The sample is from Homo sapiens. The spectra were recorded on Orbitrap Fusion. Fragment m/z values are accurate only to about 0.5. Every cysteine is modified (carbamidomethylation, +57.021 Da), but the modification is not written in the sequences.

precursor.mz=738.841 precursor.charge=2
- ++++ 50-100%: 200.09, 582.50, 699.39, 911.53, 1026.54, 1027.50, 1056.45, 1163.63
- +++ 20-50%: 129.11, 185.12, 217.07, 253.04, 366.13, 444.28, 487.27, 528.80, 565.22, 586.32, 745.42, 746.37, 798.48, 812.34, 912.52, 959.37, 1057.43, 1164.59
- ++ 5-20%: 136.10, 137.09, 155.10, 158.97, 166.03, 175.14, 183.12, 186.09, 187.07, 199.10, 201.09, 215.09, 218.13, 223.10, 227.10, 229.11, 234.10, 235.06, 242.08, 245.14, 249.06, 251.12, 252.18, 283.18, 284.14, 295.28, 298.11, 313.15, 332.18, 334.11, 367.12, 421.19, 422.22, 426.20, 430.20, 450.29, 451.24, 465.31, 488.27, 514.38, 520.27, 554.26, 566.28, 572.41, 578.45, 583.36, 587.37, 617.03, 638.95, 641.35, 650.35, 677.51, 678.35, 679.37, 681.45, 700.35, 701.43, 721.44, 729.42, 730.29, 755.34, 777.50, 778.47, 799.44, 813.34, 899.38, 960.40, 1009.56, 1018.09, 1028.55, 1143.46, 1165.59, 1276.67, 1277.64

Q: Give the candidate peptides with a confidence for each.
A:
  ADFSPFGNSQGPSR[Label:13C(6)15N(4)] 0.99

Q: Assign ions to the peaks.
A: 158.97 a2, 185.12 y1, 187.07 b2, 334.11 b3, 421.19 b4, 426.20 y4, 528.80 y10 2+, 554.26 y5, 572.41 y11 2+, 641.35 y6, 755.34 y7, 812.34 y8, 813.34 y8 iso1, 959.37 y9, 960.40 y9 iso1, 1056.45 y10, 1057.43 y10 iso1, 1143.46 y11

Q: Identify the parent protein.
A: Rab3 GTPase-activating protein non-catalytic subunit (RAB3GAP2, Q9H2M9), residues 447 to 460.

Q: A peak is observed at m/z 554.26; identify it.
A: m/z 554.26 = y5; the last 5 residues (QGPSR), charge 1+.

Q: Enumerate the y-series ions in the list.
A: y1, y4, y5, y6, y7, y8, y9, y10 and y11.

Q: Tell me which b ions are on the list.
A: b2, b3 and b4.